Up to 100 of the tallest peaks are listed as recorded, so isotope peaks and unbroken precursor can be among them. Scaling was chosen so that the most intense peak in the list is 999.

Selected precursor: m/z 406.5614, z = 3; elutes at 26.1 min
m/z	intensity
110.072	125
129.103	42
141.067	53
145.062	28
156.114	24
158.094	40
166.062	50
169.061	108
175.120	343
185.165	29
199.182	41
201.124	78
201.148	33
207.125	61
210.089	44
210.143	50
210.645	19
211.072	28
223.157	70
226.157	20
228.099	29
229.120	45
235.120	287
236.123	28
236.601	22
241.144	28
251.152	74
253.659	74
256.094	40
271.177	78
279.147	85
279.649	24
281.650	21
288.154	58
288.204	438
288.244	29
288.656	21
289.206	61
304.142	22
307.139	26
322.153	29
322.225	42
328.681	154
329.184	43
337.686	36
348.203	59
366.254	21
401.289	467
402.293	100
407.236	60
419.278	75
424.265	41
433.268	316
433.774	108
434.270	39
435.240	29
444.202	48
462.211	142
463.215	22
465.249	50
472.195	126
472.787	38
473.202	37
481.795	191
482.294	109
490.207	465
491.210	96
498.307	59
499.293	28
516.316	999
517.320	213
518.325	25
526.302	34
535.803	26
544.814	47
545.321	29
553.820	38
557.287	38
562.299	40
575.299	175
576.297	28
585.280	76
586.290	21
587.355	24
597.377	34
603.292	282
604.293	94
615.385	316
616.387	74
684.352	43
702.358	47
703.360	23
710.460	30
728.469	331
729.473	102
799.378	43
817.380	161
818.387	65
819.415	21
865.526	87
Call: [Glu->pyro-Glu]-EGSPHIVDLIR
Certainty: probable
Other possibilities: none
Mods: cyclisation to pyroglutamate on the N-terminus
Elemental formula: C54H88N16O16
Bond coverage: 10 of 10
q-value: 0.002
From protein: Carbamoyl phosphate synthase large chain (carB, A0A1M6BTE4)
Neutral mass: 1216.662 Da
Residues whose order the peaks leave open: none
Ions assigned: imm(H) 110.072, a2 141.067, internal-GS 145.062, y1-NH3 158.094, b2 169.061, y1 175.120, internal-DL-CO 201.124, y3++ 201.148, internal-PH-CO 207.125, internal-HI-CO 223.157, a3 228.099, internal-DL 229.120, internal-PH 235.120, internal-PH 13C 236.123, b5-H2O++ 236.601, internal-HI 251.152, b3 256.094, y2-NH3 271.177, y2 288.204, y2 13C 289.206, internal-SPH-H2O 304.142, internal-SPH 322.153, internal-PHI 348.203, y3 401.289, y3 13C 402.293, y7-H2O++ 424.265, y7++ 433.268, internal-SPHI 435.240, a5 462.211, a5 13C 463.215, internal-HIVD 465.249, b5-H2O 472.195, y8-H2O++ 472.787, b5-H2O 13C 473.202, y8++ 481.795, y8++ 13C 482.294, b5 490.207, b5 13C 491.210, y4-H2O 498.307, y4-NH3 499.293, y4 516.316, y4 13C 517.320, y4 13C2 518.325, y10-H2O++ 544.814, y10-H2O++ 13C 545.321, y10++ 553.820, internal-PHIVD 562.299, a6 575.299, a6 13C 576.297, b6-H2O 585.280, y5-H2O 597.377, b6 603.292, b6 13C 604.293, y5 615.385, y5 13C 616.387, b7-H2O 684.352, b7 702.358, b7 13C 703.360, y6-H2O 710.460, y6 728.469, y6 13C 729.473, b8-H2O 799.378, b8 817.380, b8 13C 818.387, y7 865.526

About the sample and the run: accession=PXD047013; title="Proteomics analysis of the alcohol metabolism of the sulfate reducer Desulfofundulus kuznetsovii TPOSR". Biological source: Desulfofundulus sp. TPOSR. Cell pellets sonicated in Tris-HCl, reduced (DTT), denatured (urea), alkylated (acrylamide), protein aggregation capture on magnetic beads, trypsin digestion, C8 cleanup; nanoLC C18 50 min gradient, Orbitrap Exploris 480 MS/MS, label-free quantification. Conditions of this sample: strain: TPOSR (DSM 110707); genome: GCF_011393055.1; material: cells; treatment: lactate (20 mM) as electron donor; time: mid-exponential phase. Protein cleavage by trypsin. The measurements used Orbitrap Exploris 480 as the mass spectrometer and HCD for fragmentation.